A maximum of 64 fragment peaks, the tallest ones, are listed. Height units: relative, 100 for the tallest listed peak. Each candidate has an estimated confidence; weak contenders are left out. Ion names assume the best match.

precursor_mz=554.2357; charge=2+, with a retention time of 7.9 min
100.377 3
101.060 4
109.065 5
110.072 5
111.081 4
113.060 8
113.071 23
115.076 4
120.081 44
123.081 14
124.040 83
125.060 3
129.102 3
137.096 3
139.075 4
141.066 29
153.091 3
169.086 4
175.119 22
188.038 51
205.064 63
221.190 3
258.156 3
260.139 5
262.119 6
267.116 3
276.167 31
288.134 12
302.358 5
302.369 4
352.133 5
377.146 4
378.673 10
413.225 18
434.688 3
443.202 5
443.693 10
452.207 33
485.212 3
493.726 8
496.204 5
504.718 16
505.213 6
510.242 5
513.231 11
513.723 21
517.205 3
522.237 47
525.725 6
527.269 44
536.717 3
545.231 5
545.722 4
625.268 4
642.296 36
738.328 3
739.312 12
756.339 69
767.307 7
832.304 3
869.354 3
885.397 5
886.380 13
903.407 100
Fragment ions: 175.12 [y1] | 276.17 [y2] | 413.23 [y3] | 527.27 [y4] | 642.30 [y5] | 756.34 [y6] | 378.67 [y6++] | 903.41 [y7] | 452.21 [y7++] | 525.73 [y8++] | 205.06 [b2] | 352.13 [b3] | 832.30 [b7] | 258.16 [y2-H2O] | 510.24 [y4-NH3] | 625.27 [y5-NH3] | 738.33 [y6-H2O] | 739.31 [y6-NH3] | 885.40 [y7-H2O] | 886.38 [y7-NH3] | 443.20 [y7-H2O++] | 443.69 [y7-NH3++] | 493.73 [y8-CH4SO++] | 141.07 [b2-CH4SO] | 288.13 [b3-CH4SO] | 517.21 [b5-CH4SO] | 869.35 [b8-CH4SO] | 522.24 [parent-CH4SO++] | 545.23 [parent-H2O++] | 545.72 [parent-NH3++] | 262.12 [int(FN)] | 377.15 [int(FND)] | 110.07 [imm(H)] | 120.08 [imm(F)]
Suggested sequence: GM(ox)FNDNHTR (high, 99%)
Formula: C44H66N16O16S
Calculated monoisotopic mass: 1106.4563 Da
Error: +0.5 ppm
Intensity explained: 68%
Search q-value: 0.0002
Observed mass: 1106.457 Da
Termini: one end was not made by the enzyme
Residues the ladder does not order: none

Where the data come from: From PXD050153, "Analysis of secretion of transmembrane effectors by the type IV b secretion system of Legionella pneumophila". The sample comes from Legionella pneumophila. Proteins were proteolysed with trypsin. Data were collected with HCD fragmentation on Q Exactive.